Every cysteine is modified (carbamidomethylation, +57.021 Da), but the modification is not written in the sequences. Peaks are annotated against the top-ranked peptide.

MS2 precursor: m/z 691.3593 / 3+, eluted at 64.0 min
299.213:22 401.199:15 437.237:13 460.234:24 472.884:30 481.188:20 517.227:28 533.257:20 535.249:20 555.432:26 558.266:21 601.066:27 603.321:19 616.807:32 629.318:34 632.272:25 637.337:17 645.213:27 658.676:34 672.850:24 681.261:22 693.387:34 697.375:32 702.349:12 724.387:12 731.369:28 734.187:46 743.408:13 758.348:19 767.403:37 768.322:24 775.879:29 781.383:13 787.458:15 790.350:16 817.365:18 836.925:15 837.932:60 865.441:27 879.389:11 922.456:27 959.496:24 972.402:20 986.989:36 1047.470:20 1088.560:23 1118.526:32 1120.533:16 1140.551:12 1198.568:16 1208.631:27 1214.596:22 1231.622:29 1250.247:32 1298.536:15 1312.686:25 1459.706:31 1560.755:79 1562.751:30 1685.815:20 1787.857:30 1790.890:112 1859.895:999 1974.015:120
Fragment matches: 533.257 (y4), 790.350 (y6), 1047.470 (y8), 1118.526 (y9), 1231.622 (y10), 672.850 (y11^2+), 1459.706 (y12), 1560.755 (y13), 1859.895 (y16), 986.989 (y17^2+), 1214.596 (y10-17), 697.375 (b13-17^2+), 401.199 (ADLT internal)
Assignment: VIADLTDILAEKQEEEQK (0.99)
Modifications: none
Formula: C89H150N22O34
Calculated monoisotopic mass: 2071.0685 Da
Matched intensity: 49%
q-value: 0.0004
Neutral mass: 2071.056 Da
Order taken from the database: A3-L5, E11-K12, Q13-E14, E15-K18

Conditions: The peptides come from proteins digested with trypsin. The mass spectrometer used for acquisition was timsTOF Pro.